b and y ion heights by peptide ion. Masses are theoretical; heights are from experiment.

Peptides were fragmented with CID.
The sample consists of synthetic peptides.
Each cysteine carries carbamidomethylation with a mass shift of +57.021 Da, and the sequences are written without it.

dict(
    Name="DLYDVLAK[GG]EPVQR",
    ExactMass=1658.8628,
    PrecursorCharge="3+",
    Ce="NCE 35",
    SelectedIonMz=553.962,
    mz_array=np.array([175.119, 201.627, 229.118, 250.153, 303.178, 314.674, 392.182, 402.246, 435.743, 471.262, 499.299, 507.209, 516.772, 527.804, 577.338, 581.293, 606.277, 628.341, 629.819, 634.852, 716.383, 719.361, 790.398, 1032.536, 1161.579]),
    intensity_array=np.array([10, 20, 100, 50, 20, 10, 30, 20, 130, 150, 250, 20, 40, 110, 50, 100, 40, 60, 20, 240, 999, 60, 40, 10, 10]),
    label=["y1", "y3 2+", "b2", "y4 2+", "y2", "y5 2+", "b3", "y3", "y6 2+", "y7 2+", "y4", "b4", "b8 2+", "y8 2+", "y9 2+", "b9 2+", "b5", "y5", "b10 2+", "y10 2+", "y11 2+", "b6", "b7", "b8", "b9"]
)

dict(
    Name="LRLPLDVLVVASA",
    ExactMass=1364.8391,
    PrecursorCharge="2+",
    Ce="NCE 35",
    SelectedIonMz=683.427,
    mz_array=np.array([248.124, 270.192, 347.193, 383.277, 446.261, 460.800, 510.334, 559.345, 559.868, 593.413, 595.387, 626.885, 638.903, 658.413, 708.440, 807.509, 920.593, 983.577, 1019.661, 1096.661, 1118.730, 1189.767]),
    intensity_array=np.array([30, 10, 70, 30, 30, 40, 450, 50, 759, 30, 859, 40, 999, 20, 30, 140, 130, 30, 400, 10, 210, 80]),
    label=["y3", "b2", "y4", "b3", "y5", "b8 2+", "b9 2+", "y6", "b10 2+", "b5", "b11 2+", "y12 2+", "b12 2+", "y7", "b6", "b7", "b8", "y10", "b9", "y11", "b10", "b11"]
)